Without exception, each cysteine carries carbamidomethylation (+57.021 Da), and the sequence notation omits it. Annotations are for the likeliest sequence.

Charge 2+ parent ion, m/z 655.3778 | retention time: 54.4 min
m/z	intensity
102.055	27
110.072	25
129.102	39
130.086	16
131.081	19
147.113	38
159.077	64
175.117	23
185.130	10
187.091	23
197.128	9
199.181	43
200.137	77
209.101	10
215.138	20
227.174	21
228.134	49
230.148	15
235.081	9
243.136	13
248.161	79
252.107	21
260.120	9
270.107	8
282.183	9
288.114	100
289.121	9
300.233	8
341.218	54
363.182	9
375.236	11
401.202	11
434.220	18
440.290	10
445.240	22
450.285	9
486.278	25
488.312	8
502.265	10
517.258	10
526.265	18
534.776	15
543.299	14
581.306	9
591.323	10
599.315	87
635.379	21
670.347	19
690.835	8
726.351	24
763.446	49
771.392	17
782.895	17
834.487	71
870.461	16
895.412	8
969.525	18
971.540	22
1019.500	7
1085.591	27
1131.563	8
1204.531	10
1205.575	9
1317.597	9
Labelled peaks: 147.113 [y1], 445.240 [y5], 502.265 [y6], 599.315 [y7], 670.347 [y8], 771.392 [y9], 870.461 [y10], 969.525 [y11], 228.134 [b2], 341.218 [b3], 440.290 [b4], 129.102 [y1-H2O], 130.086 [y1-NH3], 581.306 [y7-H2O], 200.137 [a2]
Putative peptide: NLIVVTAPGPGSGK - secure
Modified residues: none | Error: +0.7 ppm | Protein match: UPF0371 protein SP_0341 (SP_0341, Q97SJ8) | Order not fixed by the main ion series: N1-L2, P10-G13

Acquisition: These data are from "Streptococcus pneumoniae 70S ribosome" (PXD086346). The biological source of the sample is Streptococcus pneumoniae TIGR4. Sample details: strain: TIGR4; material: purified 70S ribosome; extract: in-gel trypsin digest, three gel slices. The peptides result from digestion with trypsin. These spectra were measured on Q Exactive HF.